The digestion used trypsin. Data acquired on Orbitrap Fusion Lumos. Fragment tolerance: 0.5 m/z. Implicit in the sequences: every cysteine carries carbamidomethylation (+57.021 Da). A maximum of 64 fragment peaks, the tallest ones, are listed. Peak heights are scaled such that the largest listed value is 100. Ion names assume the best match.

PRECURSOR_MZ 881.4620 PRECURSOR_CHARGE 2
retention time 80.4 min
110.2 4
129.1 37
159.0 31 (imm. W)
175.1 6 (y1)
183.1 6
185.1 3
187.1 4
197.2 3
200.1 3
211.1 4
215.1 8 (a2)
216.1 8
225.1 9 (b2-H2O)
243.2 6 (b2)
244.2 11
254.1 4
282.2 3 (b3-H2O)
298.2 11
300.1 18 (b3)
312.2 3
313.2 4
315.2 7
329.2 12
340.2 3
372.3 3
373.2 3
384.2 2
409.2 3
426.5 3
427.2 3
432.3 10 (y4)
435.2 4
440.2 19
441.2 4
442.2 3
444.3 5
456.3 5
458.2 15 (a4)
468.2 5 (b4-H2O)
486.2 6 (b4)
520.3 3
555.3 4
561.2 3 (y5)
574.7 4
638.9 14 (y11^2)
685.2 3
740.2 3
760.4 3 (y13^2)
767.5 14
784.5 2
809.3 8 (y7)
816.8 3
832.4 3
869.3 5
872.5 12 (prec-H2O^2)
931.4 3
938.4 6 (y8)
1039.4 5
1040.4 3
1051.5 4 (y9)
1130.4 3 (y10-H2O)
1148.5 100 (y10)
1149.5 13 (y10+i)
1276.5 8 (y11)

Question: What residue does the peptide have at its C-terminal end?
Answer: R, arginine.

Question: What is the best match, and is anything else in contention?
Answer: ELGWKPLETFESGIR
Estimated confidence: 0.99

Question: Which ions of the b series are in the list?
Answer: b2, b3 and b4.

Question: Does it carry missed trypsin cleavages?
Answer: No missed cleavages.

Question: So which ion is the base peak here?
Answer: You are looking at y10 at m/z 1148.5, which corresponds to the last 10 residues (PLETFESGIR), charge 1+.

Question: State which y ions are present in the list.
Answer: y1, y4, y5, y7, y8, y9, y10, y11 and y13.